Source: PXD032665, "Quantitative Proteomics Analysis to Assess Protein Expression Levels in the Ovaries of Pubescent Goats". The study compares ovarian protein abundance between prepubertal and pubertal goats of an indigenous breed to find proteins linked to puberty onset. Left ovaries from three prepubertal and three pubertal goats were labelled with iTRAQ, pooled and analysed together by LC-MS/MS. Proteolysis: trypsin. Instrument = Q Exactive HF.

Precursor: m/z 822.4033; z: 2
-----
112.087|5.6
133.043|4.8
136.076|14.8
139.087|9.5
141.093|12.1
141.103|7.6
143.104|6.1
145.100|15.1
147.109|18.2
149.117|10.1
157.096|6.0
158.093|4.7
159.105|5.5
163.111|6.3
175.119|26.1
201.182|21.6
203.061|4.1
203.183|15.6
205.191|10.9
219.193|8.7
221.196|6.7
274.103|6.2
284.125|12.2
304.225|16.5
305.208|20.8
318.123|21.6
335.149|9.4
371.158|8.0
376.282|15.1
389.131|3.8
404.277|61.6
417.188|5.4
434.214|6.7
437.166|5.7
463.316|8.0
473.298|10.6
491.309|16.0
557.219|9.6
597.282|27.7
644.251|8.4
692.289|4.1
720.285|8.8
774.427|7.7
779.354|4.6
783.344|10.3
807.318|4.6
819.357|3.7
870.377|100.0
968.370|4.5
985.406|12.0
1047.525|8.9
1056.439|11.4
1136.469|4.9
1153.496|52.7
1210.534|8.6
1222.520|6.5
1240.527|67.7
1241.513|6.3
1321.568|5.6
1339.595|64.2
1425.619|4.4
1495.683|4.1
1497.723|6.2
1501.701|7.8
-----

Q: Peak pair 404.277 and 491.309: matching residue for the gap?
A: They sit 87.032 apart, and that matches serine (S) (residue mass 87.032).

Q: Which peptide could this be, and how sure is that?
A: (itraq8)-VSPADSGEYVC(cam)R
Probability: 99%
Other contenders: nothing close

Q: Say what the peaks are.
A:
y1: 175.12
y2: 335.15
y3: 434.21
y4: 597.28
y6: 783.34
y7: 870.38
y8: 985.41
y9: 1056.44
y10: 1153.50
y11: 1240.53
b1: 404.28
b2: 491.31
b5: 774.43
b8: 1047.53
y1-NH3: 158.09
y2-NH3: 318.12
y3-NH3: 417.19
y8-NH3: 968.37
y10-NH3: 1136.47
y11-H2O: 1222.52
b2-H2O: 473.30
a1: 376.28
a2: 463.32
ADS internal: 274.10
PAD internal: 284.13
SPAD internal: 371.16
DSGE internal: 389.13
SGEY internal: 437.17
PADSGE internal: 557.22
immonium R-NH3: 112.09
immonium C(cam): 133.04
immonium Y: 136.08

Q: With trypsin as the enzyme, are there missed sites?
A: None present.

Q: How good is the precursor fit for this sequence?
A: By calculation the m/z is 822.4037, which means an error of -0.4 ppm.